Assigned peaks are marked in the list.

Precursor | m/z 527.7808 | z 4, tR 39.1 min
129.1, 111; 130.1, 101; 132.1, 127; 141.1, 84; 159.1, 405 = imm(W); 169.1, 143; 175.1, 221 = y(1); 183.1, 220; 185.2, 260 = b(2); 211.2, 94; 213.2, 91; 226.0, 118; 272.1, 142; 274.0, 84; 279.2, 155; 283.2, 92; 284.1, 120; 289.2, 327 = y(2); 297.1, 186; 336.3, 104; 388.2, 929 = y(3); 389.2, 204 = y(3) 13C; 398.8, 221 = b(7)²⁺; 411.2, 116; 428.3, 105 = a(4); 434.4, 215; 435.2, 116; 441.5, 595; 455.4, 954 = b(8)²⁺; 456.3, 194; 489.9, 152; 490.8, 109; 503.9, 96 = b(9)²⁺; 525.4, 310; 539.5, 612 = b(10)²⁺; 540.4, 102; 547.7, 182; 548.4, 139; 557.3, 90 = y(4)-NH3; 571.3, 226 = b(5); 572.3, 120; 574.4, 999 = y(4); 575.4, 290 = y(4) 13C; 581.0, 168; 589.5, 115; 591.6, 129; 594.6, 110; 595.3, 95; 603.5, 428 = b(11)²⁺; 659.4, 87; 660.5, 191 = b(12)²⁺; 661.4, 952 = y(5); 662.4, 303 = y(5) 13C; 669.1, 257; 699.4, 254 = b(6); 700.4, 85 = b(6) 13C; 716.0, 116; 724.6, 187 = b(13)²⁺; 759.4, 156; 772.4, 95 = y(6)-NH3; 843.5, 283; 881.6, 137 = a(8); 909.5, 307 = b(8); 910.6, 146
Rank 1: ALRDDKPIPAQNQSWVNR
Confidence in the match: very strong
Calculated mass: 2107.0923 Da; Precursor mass error: +0.9 ppm; Explained intensity: 60%; Bonds covered: 14 of 17; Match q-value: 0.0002; Observed mass: 2107.094 Da

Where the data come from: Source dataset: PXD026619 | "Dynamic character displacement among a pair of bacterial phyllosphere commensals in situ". The study's record names Rhizobium sp. Leaf68 and Sphingomonas sp. Leaf257. Enzyme used for proteolysis: trypsin. The peptide ions were fragmented by HCD; the mass spectrometer was Orbitrap Fusion. Fragment tolerance: 0.5 m/z.